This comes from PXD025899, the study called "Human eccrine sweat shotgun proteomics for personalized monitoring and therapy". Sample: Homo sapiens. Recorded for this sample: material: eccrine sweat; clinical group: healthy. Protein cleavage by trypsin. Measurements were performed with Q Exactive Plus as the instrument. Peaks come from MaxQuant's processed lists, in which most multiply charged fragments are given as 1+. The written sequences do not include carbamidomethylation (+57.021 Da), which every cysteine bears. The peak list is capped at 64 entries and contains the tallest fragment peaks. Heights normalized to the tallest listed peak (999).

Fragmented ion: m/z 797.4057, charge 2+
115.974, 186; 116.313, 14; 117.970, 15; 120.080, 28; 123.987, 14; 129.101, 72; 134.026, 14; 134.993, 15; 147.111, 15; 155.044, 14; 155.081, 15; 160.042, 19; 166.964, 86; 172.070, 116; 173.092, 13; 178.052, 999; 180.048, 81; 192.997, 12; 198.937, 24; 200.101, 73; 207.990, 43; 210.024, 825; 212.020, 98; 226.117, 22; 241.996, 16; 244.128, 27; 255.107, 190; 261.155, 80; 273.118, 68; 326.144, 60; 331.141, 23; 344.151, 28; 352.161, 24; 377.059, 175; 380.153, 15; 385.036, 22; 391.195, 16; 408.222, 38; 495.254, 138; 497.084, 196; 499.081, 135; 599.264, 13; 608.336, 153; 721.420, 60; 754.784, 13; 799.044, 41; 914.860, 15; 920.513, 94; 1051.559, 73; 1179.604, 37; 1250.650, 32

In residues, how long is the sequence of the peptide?
Peptide length = 15 residues.

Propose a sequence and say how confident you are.
GNTAAQMAQILSFNK 99%

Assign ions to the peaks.
147.111 [y1 +K], 261.155 [y2 +N], 408.222 [y3 +F], 495.254 [y4 +S], 608.336 [y5 +L], 721.420 [y6 +I], 920.513 [y8 +AQ], 1051.559 [y9 +M], 1179.604 [y10 +Q], 1250.650 [y11 +A], 172.070 [b2 +GN], 273.118 [b3 +T], 344.151 [b4 +A], 129.101 [y1-H2O], 244.128 [y2-NH3], 391.195 [y3-NH3], 155.044 [b2-NH3], 255.107 [b3-H2O], 326.144 [b4-H2O], 331.141 [int. AQM], 120.080 [F immonium]